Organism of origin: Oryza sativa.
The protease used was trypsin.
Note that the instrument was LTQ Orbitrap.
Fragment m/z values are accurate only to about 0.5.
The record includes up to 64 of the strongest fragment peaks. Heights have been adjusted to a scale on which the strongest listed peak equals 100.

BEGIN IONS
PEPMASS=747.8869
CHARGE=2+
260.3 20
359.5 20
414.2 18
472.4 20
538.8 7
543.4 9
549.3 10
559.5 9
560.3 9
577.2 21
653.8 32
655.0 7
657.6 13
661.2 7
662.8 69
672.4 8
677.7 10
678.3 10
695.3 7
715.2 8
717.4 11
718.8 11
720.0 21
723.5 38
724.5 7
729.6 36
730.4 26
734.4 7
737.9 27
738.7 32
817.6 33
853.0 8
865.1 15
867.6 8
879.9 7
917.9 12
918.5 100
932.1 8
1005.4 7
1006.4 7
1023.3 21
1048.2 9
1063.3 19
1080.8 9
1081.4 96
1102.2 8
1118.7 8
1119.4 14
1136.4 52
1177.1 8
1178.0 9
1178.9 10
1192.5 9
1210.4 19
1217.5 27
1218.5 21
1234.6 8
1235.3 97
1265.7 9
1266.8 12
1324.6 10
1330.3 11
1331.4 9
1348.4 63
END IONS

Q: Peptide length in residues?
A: Number of residues: 13.

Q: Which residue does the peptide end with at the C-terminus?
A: Lysine, i.e. K.

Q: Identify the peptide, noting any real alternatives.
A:
* AVNEYTC[Carbamidomethyl]NALVLK, 0.99

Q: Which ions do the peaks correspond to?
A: y2 = 260.3, y4 = 472.4, y5 = 543.4, y6 = 657.6, y7 = 817.6, y8 = 918.5, y9 = 1081.4, y10 = 1210.4, y11 = 1324.6, y11++ = 662.8, b4 = 414.2, b5 = 577.2, b6 = 678.3, b9 = 1023.3, b10 = 1136.4, b11 = 1235.3, b12 = 1348.4, y10-H2O = 1192.5, b5-NH3 = 560.3, b6-NH3 = 661.2, b9-H2O = 1005.4, b10-H2O = 1118.7, b10-NH3 = 1119.4, b11-H2O = 1217.5, a5 = 549.3, precursor-H2O++ = 738.7, b11-H2O isotope = 1218.5